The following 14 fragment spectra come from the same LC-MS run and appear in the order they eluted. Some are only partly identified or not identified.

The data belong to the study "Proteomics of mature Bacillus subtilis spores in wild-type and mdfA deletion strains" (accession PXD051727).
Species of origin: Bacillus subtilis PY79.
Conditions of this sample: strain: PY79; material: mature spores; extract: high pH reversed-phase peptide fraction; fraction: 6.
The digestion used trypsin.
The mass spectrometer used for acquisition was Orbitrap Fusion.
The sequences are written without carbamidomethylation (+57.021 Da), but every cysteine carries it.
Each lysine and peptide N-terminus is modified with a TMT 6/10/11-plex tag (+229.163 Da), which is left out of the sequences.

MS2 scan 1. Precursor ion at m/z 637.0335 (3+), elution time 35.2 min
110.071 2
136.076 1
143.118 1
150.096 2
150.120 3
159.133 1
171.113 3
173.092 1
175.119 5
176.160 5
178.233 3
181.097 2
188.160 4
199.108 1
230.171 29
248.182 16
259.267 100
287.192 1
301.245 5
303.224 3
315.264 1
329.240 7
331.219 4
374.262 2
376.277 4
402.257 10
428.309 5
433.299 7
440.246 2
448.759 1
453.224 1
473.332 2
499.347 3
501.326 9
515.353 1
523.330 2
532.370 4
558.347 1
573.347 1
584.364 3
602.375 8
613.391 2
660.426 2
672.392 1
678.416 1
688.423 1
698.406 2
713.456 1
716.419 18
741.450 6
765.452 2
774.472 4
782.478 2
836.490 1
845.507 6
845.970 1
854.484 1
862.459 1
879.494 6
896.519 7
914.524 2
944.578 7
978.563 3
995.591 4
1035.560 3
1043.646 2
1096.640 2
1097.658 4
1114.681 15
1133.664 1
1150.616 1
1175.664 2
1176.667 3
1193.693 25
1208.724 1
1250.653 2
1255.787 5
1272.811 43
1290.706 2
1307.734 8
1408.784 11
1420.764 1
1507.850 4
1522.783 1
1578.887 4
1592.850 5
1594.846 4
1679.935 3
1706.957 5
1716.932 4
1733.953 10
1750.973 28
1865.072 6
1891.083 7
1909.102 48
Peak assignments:
175.119,y1 +R
782.478,y4 +SYK
896.519,y5 +N
448.759,y5²⁺
995.591,y6 +V
1096.640,y7 +T
1193.693,y8 +P
1307.734,y9 +N
1408.784,y10 +T
1507.850,y11 +V
1578.887,y12 +A
331.219,b1 +T
402.257,b2 +A
501.326,b3 +V
602.375,b4 +T
716.419,b5 +N
914.524,b7 +PT
515.353,y2-NH3
678.416,y3-NH3
765.452,y4-NH3
879.494,y5-NH3
440.246,y5-NH3²⁺
978.563,y6-NH3
1176.667,y8-NH3
1290.706,y9-NH3
584.364,b4-H2O
698.406,b5-H2O
303.224,a1
374.262,a2
473.332,a3
688.423,a5
1909.102,prec
136.076,imm. Y
230.171,cleaved tag
Interpretation: TAVTNPTVNSYKR
Chance of being right: 0.99

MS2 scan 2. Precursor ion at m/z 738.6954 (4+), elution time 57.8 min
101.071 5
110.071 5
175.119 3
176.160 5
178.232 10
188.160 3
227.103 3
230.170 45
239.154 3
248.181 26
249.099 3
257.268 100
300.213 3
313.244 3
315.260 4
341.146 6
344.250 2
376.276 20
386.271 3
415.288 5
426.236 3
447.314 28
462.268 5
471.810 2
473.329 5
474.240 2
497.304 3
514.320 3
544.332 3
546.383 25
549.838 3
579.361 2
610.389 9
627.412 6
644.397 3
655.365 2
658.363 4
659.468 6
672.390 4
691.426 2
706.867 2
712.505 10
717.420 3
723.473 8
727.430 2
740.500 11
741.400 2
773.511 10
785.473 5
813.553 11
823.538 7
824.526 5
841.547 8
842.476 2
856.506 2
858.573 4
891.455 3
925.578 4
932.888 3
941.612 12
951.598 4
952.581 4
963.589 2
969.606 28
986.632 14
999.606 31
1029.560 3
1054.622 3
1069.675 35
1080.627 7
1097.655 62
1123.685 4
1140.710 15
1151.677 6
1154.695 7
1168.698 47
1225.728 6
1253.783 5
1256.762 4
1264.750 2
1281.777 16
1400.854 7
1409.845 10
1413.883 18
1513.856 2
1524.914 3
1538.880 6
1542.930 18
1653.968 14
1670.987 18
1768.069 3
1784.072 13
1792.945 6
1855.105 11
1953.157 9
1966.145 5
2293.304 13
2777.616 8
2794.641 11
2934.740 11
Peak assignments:
376.276,y1 +K
447.314,y2 +A
546.383,y3 +V
659.468,y4 +I
773.511,y5 +N
999.606,y7 +PE
1413.883,y9 +GK
1542.930,y10 +E
1670.987,y11 +Q
1784.072,y12 +L
1855.105,y13 +A
386.271,b1 +R
627.412,b3 +QI
740.500,b4 +L
841.547,b5 +T
969.606,b6 +Q
1097.655,b7 +Q
1168.698,b8 +A
1281.777,b9 +L
1409.845,b10 +Q
1538.880,b11 +E
1953.157,b13 +GK
2293.304,b16 +PEN
1524.914,y10-H2O
1653.968,y11-NH3
1966.145,y14-NH3
497.304,b2-NH3
610.389,b3-NH3
723.473,b4-NH3
823.538,b5-H2O
824.526,b5-NH3
951.598,b6-H2O
952.581,b6-NH3
1080.627,b7-NH3
1151.677,b8-NH3
1264.750,b9-NH3
712.505,a4
813.553,a5
941.612,a6
1069.675,a7
1140.710,a8
1253.783,a9
227.103,internal PE
341.146,internal PEN
415.288,internal GK
544.332,internal EGK
672.390,internal QEGK
101.071,imm. Q
230.170,cleaved tag
Interpretation: RQILTQQALQEGKPENIVAK
Chance of being right: 0.99

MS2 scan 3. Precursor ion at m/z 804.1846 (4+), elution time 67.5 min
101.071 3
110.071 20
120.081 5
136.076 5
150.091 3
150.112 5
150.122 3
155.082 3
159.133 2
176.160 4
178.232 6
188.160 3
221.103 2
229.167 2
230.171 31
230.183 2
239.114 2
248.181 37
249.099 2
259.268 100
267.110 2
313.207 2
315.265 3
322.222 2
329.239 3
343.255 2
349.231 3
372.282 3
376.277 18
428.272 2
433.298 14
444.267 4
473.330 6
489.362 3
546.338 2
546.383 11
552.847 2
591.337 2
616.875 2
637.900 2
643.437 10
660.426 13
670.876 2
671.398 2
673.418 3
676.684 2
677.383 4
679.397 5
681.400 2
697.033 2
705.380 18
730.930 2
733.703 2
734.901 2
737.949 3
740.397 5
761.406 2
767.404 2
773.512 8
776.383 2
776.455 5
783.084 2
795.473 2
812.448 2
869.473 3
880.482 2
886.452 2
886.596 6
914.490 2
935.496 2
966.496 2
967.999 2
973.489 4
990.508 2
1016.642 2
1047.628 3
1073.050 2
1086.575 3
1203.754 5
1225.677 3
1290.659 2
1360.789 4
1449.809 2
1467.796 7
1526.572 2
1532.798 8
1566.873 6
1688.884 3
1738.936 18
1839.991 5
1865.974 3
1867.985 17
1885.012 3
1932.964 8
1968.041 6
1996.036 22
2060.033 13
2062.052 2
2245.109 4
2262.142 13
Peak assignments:
376.277,y1 +K
433.298,y2 +G
546.383,y3 +I
660.426,y4 +N
773.512,y5 +I
886.596,y6 +L
767.404,b12²⁺
733.703,b18³⁺
101.071,imm. Q
110.071,imm. H
230.171,cleaved tag
Interpretation: M(ox)ILSACRASIGQVGN(deam)EQHELINIGK
Chance of being right: 0.45
Lower-ranked matches: M(ox)ILSACRASIGQVGNEQ(deam)HELINIGK (confidence 0.20); M(ox)ILSACRASIGQVGNEQHELINIGK picked at isotope +1 (confidence 0.20)

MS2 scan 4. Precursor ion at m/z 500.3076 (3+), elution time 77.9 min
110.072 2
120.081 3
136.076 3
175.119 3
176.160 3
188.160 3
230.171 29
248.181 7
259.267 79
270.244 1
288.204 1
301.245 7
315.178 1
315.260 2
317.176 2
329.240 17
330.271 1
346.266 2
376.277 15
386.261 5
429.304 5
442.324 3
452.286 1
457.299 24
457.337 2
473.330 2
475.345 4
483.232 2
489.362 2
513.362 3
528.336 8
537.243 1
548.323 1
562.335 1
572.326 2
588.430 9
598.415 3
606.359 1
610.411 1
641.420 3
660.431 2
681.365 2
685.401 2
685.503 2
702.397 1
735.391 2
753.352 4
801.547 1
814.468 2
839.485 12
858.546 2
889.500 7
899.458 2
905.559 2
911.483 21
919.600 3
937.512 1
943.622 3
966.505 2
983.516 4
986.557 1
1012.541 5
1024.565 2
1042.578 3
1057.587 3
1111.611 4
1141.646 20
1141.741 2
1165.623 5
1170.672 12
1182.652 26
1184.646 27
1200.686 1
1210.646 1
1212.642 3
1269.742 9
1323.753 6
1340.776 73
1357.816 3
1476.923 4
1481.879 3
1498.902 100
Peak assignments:
376.277,y1 +K
475.345,y2 +V
588.430,y3 +I
839.485,y5 +ND(na)
986.557,y6 +F
1057.587,y7 +A
1170.672,y8 +I
329.240,b1 +V
442.324,b2 +I
513.362,b3 +A
660.431,b4 +F
911.483,b6 +ND(na)
1024.565,b7 +I
457.337,y2-H2O
301.245,a1
1498.902,prec
120.081,imm. F
230.171,cleaved tag
Interpretation: VIAFNDIVK with a sodium ion in place of a proton (+21.982 Da) (unlocalised)
Chance of being right: 0.90

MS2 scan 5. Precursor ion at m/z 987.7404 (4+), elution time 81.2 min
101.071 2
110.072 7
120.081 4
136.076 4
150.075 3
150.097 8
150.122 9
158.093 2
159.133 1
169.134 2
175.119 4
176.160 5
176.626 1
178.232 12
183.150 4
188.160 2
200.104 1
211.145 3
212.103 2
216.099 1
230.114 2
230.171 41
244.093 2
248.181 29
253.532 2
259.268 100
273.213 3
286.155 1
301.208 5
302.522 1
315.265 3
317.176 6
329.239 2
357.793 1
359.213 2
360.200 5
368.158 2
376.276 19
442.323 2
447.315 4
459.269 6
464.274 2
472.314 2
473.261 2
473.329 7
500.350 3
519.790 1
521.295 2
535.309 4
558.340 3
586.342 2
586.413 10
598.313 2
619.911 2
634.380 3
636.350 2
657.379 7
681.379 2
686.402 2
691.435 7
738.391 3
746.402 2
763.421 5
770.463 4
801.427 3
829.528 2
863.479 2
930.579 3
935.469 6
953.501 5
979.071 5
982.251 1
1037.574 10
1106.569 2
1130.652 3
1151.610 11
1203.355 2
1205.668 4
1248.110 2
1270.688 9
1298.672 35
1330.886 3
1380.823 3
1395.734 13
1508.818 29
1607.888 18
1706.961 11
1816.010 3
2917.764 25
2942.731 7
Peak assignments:
175.119,y1 +R
360.200,y3 +AN
459.269,y4 +V
558.340,y5 +V
801.427,y7 +NE
1037.574,b5
1151.610,b6 +N
1298.672,b7 +F
1395.734,b8 +P
1508.818,b9 +L
1607.888,b10 +V
1706.961,b11 +V
158.093,y1-NH3
746.402,b9-NH3²⁺
1270.688,a7
101.071,imm. Q
120.081,imm. F
136.076,imm. Y
230.171,cleaved tag
Interpretation: GKYDDNFPLVVWQTGSGTQSNMNM(ox)NEVVANR picked at isotope +2
Chance of being right: 0.45
Lower-ranked matches: GKYDDNFPLVVWQTGSGTQSNM(ox)NMNEVVANR picked at isotope +2 (confidence 0.40)

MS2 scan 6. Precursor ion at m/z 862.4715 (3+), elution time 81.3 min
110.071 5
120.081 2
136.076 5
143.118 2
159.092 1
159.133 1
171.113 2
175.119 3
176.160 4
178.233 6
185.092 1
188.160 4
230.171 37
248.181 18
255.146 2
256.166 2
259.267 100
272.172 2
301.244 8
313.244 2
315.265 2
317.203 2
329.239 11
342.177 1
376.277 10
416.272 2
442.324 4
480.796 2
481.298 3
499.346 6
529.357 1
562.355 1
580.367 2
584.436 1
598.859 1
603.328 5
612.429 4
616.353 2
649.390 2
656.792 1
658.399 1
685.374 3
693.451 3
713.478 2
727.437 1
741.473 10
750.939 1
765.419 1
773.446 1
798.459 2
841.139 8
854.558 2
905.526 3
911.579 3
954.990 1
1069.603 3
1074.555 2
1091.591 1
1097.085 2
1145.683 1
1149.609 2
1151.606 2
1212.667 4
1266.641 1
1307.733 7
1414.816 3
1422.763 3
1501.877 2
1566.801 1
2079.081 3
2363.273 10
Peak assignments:
175.119,y1 +R
272.172,y2 +P
603.328,y5 +PFS
480.796,y6²⁺ +K
329.239,b1 +V
442.324,b2 +L
499.346,b3 +G
612.429,b4 +L
741.473,b5 +E
854.558,b6 +L
911.579,b7 +G
1212.667,b10 +ADD
255.146,y2-NH3
342.177,y3-NH3
1307.733,y9-CH4SO
1422.763,y10-CH4SO
301.244,a1
584.436,a4
713.478,a5
120.081,imm. F
136.076,imm. Y
230.171,cleaved tag
481.298,y6²⁺ iso1
Interpretation: VLGLELGADDYM(ox)TKPFSPR picked at isotope +2
Chance of being right: 0.99

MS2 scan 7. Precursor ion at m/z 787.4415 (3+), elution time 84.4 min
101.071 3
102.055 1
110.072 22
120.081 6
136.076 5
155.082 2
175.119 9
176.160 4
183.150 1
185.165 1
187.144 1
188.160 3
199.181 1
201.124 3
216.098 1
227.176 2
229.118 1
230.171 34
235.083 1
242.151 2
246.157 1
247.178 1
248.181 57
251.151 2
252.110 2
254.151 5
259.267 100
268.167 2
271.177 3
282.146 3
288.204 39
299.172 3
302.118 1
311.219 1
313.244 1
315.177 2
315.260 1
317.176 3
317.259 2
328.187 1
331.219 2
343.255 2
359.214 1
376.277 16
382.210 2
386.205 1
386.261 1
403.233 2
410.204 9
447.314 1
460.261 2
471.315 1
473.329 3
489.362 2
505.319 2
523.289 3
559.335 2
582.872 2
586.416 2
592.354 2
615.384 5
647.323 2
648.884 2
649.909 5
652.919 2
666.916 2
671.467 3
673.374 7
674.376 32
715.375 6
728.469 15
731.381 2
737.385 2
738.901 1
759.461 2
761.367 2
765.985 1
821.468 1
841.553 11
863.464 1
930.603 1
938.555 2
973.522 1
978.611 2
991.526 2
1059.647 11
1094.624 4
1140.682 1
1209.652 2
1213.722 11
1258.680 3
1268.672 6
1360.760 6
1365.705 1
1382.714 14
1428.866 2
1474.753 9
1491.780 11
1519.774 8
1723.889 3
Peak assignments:
175.119,y1 +R
288.204,y2 +L
403.233,y3 +D
615.384,y5 +LV
728.469,y6 +I
841.553,y7 +L
978.611,y8 +H
674.376,y12²⁺
359.214,b1 +E
1268.672,b11
1382.714,b12 +N
1519.774,b13 +H
271.177,y2-NH3
386.205,y3-NH3
938.555,b7-H2O
331.219,a1
1491.780,a13
299.172,internal GIQ
328.187,internal LVD
101.071,imm. Q
102.055,imm. E
110.072,imm. H
230.171,cleaved tag
Interpretation: EGIQLVSGGT(-h2o)DNHLILVDLR
Chance of being right: 0.65
Lower-ranked matches: EGIQLVS(-h2o)GGTDNHLILVDLR (confidence 0.10); EGIQLVSGGTD(-h2o)NHLILVDLR (confidence 0.10)

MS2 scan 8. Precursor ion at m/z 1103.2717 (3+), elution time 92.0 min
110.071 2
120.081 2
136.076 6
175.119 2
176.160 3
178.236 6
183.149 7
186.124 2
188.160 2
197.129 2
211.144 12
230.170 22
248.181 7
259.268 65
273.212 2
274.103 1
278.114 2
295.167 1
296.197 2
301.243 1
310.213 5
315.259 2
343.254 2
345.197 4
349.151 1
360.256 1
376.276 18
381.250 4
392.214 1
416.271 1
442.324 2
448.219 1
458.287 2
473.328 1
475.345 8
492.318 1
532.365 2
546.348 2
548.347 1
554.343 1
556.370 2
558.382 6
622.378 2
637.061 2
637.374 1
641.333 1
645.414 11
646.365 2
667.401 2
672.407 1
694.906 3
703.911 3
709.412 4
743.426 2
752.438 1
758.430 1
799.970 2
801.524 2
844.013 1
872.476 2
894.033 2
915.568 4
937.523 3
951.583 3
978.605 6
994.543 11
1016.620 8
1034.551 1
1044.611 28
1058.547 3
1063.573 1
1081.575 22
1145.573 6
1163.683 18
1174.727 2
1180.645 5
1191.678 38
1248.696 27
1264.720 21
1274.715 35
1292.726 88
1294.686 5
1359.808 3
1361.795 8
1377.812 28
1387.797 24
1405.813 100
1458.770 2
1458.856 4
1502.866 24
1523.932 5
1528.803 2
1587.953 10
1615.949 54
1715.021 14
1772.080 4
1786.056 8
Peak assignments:
376.276,y1 +K
475.345,y2 +V
622.378,y3 +M(ox)
709.412,y4 +S
872.476,y5 +Y
1058.547,y7 +GE
1145.573,y8 +S
345.197,b1 +D
801.524,b3 +VK
915.568,b4 +N
458.287,b4²⁺
1044.611,b5 +E
1191.678,b6 +F
1292.726,b7 +T
1405.813,b8 +L
1502.866,b9 +P
1615.949,b10 +L
1715.021,b11 +V
1786.056,b12 +A
558.382,y3-CH4SO
645.414,y4-CH4SO
937.523,y6-CH4SO
994.543,y7-CH4SO
1081.575,y8-CH4SO
1180.645,y9-CH4SO
1294.686,y10-CH4SO
1274.715,b7-H2O
1387.797,b8-H2O
743.426,b9-NH3²⁺
799.970,b10-NH3²⁺
416.271,a2
1016.620,a5
1163.683,a6
1377.812,a8
1587.953,a10
183.149,internal LP-CO
211.144,internal LP
274.103,internal SGE
278.114,internal YN
310.213,internal PLV
349.151,internal AYN
381.250,internal PLVA
448.219,internal VAYN
120.081,imm. F
136.076,imm. Y
230.170,cleaved tag
Interpretation: DVKNEFTLPLVAYNVSGEYSM(ox)VK picked at isotope +1
Chance of being right: 0.95

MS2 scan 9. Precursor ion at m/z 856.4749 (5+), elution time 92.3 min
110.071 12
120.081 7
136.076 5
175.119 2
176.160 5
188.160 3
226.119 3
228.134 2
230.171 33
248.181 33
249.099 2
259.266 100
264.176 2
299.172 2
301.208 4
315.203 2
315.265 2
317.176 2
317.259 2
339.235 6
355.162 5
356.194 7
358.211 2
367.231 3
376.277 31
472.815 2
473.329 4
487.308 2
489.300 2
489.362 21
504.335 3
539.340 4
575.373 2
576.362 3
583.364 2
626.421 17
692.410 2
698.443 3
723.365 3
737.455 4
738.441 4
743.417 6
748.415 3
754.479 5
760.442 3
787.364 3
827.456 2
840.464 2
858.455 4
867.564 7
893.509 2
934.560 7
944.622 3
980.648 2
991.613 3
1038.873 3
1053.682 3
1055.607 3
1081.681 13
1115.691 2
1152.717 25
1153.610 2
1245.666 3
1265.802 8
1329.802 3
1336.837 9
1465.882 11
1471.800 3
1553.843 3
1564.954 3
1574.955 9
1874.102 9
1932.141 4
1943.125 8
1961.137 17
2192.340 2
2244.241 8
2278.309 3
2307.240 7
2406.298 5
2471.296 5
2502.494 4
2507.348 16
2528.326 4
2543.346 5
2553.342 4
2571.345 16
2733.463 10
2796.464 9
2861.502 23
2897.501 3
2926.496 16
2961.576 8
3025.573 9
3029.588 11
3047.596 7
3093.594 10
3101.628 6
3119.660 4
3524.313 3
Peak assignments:
376.277,y1 +K
489.362,y2 +L
626.421,y3 +H
754.479,y4 +Q
867.564,y5 +L
980.648,y6 +I
367.231,b1 +H
787.364,b5
2307.240,b14
2571.345,b16 +YT
2796.464,b18 +PQ
737.455,y4-NH3
723.365,b5-CH4SO
1471.800,b9-CH4SO
2406.298,b15-CH4SO
2507.348,b16-CH4SO
2553.342,b16-H2O
2861.502,b19-CH4SO
3047.596,b21-CH4SO
3093.594,b21-H2O
339.235,a1
2543.346,a16
355.162,internal PQE
110.071,imm. H
136.076,imm. Y
230.171,cleaved tag
Interpretation: HM(ox)GTDYKVEIEGKDYTPQEVSAIILQHLK picked at isotope +3
Chance of being right: 0.70
Lower-ranked matches: HM(ox)GTDYKVEIEGKDYTPQ(deam)EVSAIILQHLK picked at isotope +2 (confidence 0.20)

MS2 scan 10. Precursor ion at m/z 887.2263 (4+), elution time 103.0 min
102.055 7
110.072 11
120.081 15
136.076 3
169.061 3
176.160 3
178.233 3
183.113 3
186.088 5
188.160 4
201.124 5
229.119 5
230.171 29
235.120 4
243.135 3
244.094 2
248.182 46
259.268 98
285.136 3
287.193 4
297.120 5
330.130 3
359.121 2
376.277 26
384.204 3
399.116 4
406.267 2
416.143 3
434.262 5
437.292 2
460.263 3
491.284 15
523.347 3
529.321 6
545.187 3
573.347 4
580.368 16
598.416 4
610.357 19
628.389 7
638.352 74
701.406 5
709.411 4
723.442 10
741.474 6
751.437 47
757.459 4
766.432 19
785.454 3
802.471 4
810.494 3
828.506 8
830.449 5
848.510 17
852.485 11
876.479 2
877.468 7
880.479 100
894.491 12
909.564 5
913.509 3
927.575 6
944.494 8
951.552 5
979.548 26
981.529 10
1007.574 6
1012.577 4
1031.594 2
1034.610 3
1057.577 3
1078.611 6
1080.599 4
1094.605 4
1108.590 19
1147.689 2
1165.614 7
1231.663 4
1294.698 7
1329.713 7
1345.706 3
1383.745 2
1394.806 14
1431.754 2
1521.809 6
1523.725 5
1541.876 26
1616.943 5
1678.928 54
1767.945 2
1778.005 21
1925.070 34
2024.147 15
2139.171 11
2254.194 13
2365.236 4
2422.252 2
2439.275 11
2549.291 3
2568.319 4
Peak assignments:
376.277,y1 +K
981.529,y7
1094.605,y8 +I
1231.663,y9 +H
460.263,b2 +ET
573.347,b3 +I
701.406,b4 +Q
830.449,b5 +E
944.494,b6 +N
1057.577,b7 +L
102.055,imm. E
110.072,imm. H
136.076,imm. Y
230.171,cleaved tag
Interpretation: ETIQENLSNSLM(ox)LVTALNPHIGYENAAK picked at isotope +1
Chance of being right: 0.85

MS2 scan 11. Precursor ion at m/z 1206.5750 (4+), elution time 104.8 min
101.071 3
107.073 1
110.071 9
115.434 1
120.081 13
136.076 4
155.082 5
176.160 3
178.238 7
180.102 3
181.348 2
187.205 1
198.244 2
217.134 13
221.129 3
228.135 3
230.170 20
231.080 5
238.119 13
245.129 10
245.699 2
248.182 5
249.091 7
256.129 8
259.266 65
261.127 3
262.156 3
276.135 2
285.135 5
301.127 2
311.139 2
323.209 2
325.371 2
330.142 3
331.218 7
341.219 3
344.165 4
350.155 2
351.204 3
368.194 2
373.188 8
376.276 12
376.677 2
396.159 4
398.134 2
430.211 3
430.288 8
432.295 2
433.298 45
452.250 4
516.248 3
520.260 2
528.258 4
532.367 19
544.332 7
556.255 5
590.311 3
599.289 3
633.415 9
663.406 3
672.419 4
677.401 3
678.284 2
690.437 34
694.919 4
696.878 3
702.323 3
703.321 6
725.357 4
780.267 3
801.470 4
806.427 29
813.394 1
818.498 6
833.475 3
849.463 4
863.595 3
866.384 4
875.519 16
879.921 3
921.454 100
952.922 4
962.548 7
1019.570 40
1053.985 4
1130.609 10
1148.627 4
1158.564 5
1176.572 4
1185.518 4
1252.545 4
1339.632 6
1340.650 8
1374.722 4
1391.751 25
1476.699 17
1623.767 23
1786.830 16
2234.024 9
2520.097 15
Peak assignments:
376.276,y1 +K
433.298,y2 +G
532.367,y3 +V
633.415,y4 +T
690.437,y5 +G
818.498,y6 +Q
875.519,y7 +G
962.548,y8 +S
1019.570,y9 +G
1391.751,y12 +PFQ
331.218,b1 +T
430.288,b2 +V
544.332,b3 +N
806.427,b5 +FD
921.454,b6 +D
1176.572,b9 +PGT
1339.632,b10 +Y
1476.699,b11 +H
1623.767,b12 +F
1786.830,b13 +Y
2520.097,b20
801.470,y6-NH3
1130.609,y10-NH3
1374.722,y12-NH3
1158.564,b9-H2O
155.082,internal PG
217.134,internal FP-CO
231.080,internal M(ox)T-H2O
238.119,internal PGT-H2O
245.129,internal FP
249.091,internal M(ox)T
256.129,internal PGT
261.127,internal IM(ox)
276.135,internal FQ
285.135,internal HF
301.127,internal YH
311.139,internal FY
330.142,internal QGSG
373.188,internal PFQ
396.159,internal M(ox)TF
430.211,internal PFQG
516.248,internal PGTIM(ox)
520.260,internal FPFQ
556.255,internal PGTYH
703.321,internal PGTYHF
101.071,imm. Q
110.071,imm. H
120.081,imm. F
136.076,imm. Y
230.170,cleaved tag
Interpretation: TVNFDDPGTYHFYFGNQN(deam)GDPGTIM(ox)TFFPFQGSGQGTVGK picked at isotope +2
Chance of being right: 0.55
Lower-ranked matches: TVNFDDPGTYHFYFGN(deam)QNGDPGTIM(ox)TFFPFQGSGQGTVGK picked at isotope +2 (confidence 0.25); TVNFDDPGTYHFYFGNQ(deam)NGDPGTIM(ox)TFFPFQGSGQGTVGK picked at isotope +2 (confidence 0.05)

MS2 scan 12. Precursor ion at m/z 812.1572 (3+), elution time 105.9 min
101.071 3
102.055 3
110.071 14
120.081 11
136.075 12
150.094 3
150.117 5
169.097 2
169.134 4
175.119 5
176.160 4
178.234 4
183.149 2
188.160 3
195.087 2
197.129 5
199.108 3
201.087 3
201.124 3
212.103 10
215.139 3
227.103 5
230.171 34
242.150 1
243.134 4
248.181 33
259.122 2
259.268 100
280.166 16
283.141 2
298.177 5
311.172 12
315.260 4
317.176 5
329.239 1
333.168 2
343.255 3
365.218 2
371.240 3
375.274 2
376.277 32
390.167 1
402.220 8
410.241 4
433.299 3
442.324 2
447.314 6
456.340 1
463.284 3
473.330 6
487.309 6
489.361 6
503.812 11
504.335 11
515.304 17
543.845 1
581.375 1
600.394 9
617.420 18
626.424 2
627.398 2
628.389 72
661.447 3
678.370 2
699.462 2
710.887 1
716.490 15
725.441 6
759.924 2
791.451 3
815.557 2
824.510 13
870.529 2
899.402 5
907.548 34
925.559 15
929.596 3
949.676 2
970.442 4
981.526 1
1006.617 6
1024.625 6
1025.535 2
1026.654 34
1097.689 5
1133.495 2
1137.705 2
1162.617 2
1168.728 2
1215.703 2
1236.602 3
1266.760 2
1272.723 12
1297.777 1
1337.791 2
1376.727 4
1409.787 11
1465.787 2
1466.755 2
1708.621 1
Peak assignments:
376.277,y1 +K
504.335,y2 +Q
617.420,y3 +L
716.490,y4 +V
815.557,y5 +V
929.596,y6 +N
1026.654,y7 +P
1097.689,y8 +A
1168.728,y9 +A
1297.777,y10 +E
402.220,b2 +GD
515.304,b3 +L
628.389,b4 +I
725.441,b5 +P
824.510,b6 +V
925.559,b7 +T
1024.625,b8 +V
1137.705,b9 +I
1266.760,b10 +E
1337.791,b11 +A
600.394,y3-NH3
699.462,y4-NH3
907.548,b7-H2O
1006.617,b8-H2O
487.309,a3
169.097,internal AP
169.134,internal PV-CO
197.129,internal PV
201.087,internal EA
201.124,internal VT
212.103,internal PN
215.139,internal IE-CO
242.150,internal LQ
243.134,internal IE
280.166,internal PVT-H2O
283.141,internal APN
298.177,internal PVT
311.172,internal PNV
410.241,internal PNVV
101.071,imm. Q
102.055,imm. E
230.171,cleaved tag
Interpretation: GDLIPVTVIEAAPNVVLQK
Chance of being right: 0.99

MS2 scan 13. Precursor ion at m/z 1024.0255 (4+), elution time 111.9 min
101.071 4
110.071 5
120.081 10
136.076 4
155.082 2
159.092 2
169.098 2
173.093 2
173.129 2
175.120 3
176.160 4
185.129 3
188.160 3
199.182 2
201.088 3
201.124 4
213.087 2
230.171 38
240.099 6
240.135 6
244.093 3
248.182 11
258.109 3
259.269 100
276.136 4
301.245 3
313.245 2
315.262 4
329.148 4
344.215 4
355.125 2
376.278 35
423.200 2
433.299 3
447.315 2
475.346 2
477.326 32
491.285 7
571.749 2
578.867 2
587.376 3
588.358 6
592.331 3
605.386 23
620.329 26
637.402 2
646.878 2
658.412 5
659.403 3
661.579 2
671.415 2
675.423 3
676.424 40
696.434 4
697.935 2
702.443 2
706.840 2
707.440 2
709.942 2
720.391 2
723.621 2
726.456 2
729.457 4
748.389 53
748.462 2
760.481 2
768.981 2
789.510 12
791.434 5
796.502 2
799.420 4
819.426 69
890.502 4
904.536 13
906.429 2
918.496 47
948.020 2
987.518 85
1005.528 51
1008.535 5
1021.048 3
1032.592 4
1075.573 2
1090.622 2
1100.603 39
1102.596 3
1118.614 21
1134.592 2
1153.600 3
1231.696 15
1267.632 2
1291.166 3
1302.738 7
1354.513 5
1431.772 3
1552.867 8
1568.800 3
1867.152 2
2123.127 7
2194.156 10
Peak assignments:
376.278,y1 +K
477.326,y2 +T
605.386,y3 +Q
676.424,y4 +A
789.510,y5 +I
904.536,y6 +D
1032.592,y7 +Q
344.215,b1 +N
491.285,b2 +F
620.329,b3 +E
748.389,b4 +Q
819.426,b5 +A
918.496,b6 +V
1005.528,b7 +S
1118.614,b8 +I
1231.696,b9 +I
1302.738,b10 +A
1431.772,b11 +E
587.376,y3-H2O
588.358,y3-NH3
658.412,y4-H2O
659.403,y4-NH3
2123.127,y15-CH4SO
2194.156,y16-CH4SO
987.518,b7-H2O
1100.603,b8-H2O
592.331,a3
720.391,a4
791.434,a5
890.502,a6
1090.622,a8
173.093,internal AE-CO
173.129,internal SI-CO
185.129,internal IA
201.088,internal AE
201.124,internal SI
240.099,internal EQ-H2O
244.093,internal QD
258.109,internal EQ
276.136,internal QF
329.148,internal EQA
101.071,imm. Q
120.081,imm. F
230.171,cleaved tag
Interpretation: NFEQAVSIIAEQFQAM(ox)KN(deam)GDFSEQDIAQTK picked at isotope +1
Chance of being right: 0.55
Lower-ranked matches: NFEQAVSIIAEQFQ(deam)AM(ox)KN(deam)GDFSEQDIAQTK (confidence 0.15)

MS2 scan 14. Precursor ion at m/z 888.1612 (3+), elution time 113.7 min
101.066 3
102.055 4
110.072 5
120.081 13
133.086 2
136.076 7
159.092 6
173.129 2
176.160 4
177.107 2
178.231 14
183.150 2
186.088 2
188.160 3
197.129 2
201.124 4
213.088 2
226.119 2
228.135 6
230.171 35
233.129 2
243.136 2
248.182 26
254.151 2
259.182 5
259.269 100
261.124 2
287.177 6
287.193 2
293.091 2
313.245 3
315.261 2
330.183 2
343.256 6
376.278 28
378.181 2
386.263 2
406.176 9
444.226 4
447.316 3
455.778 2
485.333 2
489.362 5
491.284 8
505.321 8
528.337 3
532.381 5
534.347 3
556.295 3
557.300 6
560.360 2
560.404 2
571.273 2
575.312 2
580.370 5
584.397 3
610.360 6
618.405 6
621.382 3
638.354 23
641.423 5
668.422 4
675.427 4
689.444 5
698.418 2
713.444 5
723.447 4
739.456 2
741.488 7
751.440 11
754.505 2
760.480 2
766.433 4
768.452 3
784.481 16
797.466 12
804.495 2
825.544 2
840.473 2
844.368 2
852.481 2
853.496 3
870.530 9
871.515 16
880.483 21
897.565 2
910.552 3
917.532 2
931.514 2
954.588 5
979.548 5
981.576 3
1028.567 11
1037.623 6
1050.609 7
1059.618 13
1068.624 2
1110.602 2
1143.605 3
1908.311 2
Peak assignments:
376.278,y1 +K
489.362,y2 +L
618.405,y3 +E
675.427,y4 +G
917.532,y6 +NQ
343.256,b1 +L
668.422,b4 +PLD
797.466,b5 +E
910.552,b6 +I
1068.624,b8 +AS
1050.609,b8-H2O
315.261,a1
102.055,imm. E
120.081,imm. F
159.092,imm. W
230.171,cleaved tag
Interpretation: LPLDEIASIFETWNQGELK picked at isotope +1
Chance of being right: 0.99